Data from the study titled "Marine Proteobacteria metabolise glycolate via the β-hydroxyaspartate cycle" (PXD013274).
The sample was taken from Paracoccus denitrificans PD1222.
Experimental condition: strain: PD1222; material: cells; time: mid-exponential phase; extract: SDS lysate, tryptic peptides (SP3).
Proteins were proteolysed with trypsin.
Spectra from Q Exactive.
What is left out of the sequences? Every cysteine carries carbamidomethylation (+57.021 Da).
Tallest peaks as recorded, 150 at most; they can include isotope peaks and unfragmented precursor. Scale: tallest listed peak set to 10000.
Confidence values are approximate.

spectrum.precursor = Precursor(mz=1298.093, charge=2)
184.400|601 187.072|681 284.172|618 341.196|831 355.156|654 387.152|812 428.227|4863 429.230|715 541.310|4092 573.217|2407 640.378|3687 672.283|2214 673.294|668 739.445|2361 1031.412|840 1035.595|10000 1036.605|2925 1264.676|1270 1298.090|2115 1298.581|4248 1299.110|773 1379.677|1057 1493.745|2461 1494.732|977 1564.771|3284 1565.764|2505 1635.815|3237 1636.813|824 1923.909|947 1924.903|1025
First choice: DAAEGEVCQAANDNDPAQVVISGHK (firm, 99%)
Species: Paracoccus denitrificans | Measured neutral mass: 2594.171 Da | Stretches of unproven order: D1-A2, A3-E4, G5-E6, C8-Q9, N14-D15, P16-Q18, H24-K25
What each peak is: [(284.172, "y2"), (341.196, "y3"), (428.227, "y4"), (541.310, "y5"), (640.378, "y6"), (739.445, "y7"), (1035.595, "y10"), (1264.676, "y12"), (1379.677, "y13"), (1493.745, "y14"), (1564.771, "y15"), (1635.815, "y16"), (1923.909, "y18"), (187.072, "b2"), (387.152, "b4"), (573.217, "b6"), (672.283, "b7"), (1031.412, "b10"), (1298.090, "parent(2+)"), (429.230, "y4 iso1"), (1036.605, "y10 iso1"), (1298.581, "parent(2+) iso1"), (1565.764, "y15 iso1"), (1636.813, "y16 iso1"), (1924.903, "y18 iso1")]